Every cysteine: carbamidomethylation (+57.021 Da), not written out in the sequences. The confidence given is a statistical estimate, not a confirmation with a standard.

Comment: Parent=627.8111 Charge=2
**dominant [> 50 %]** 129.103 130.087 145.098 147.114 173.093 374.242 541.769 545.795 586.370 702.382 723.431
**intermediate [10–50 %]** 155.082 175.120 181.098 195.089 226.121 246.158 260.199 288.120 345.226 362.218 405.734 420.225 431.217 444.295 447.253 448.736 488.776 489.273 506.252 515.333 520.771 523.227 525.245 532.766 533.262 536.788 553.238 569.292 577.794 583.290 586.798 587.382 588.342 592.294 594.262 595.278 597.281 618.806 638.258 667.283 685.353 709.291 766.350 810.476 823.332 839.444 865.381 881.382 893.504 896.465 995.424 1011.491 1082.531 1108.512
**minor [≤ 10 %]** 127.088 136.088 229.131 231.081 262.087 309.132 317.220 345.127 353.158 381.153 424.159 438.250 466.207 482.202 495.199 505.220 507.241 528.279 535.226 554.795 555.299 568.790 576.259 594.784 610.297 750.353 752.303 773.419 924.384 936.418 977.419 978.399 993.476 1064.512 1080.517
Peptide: ATADGHNVDGGLK, 0.99
Mods: none
Error: +6.1 ppm
Share of listed intensity explained: 60%
Cleavages seen: 12 of 12
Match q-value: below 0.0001
Measured neutral mass: 1253.608 Da
Order not shown by the fragments: none
Peak assignments: 147.11 (y1), 260.20 (y2), 317.22 (y3), 374.24 (y4), 489.27 (y5), 588.34 (y6), 702.38 (y7), 839.44 (y8), 420.23 (y8(2+)), 896.47 (y9), 448.74 (y9(2+)), 1011.49 (y10), 506.25 (y10(2+)), 1082.53 (y11), 541.77 (y11(2+)), 592.29 (y12(2+)), 173.09 (b2), 553.24 (b6), 667.28 (b7), 766.35 (b8), 881.38 (b9), 995.42 (b11), 1108.51 (b12), 129.10 (y1-18), 130.09 (y1-17), 685.35 (y7-17), 993.48 (y10-18), 1064.51 (y11-18), 532.77 (y11-18(2+)), 533.26 (y11-17(2+)), 583.29 (y12-18(2+)), 155.08 (b2-18), 226.12 (b3-18), 535.23 (b6-18), 977.42 (b11-18), 978.40 (b11-17), 145.10 (a2), 525.25 (a6), 1080.52 (a12), 618.81 (prec-18(2+)), 195.09 (internal GH), 288.12 (internal TAD), 309.13 (internal GHN), 381.15 (internal ADGH), 424.16 (internal DGHN), 466.21 (internal HNVD)

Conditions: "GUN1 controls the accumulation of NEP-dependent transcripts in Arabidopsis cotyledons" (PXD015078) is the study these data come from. Source organism: Arabidopsis thaliana. The sample: strain: Col-0; genotype: wild type; material: seedlings (cotyledons); treatment: lincomycin; time: 6 days after sowing; extract: soluble protein fraction. Protein digestion was performed with trypsin. Mass spectrometer: Q Exactive.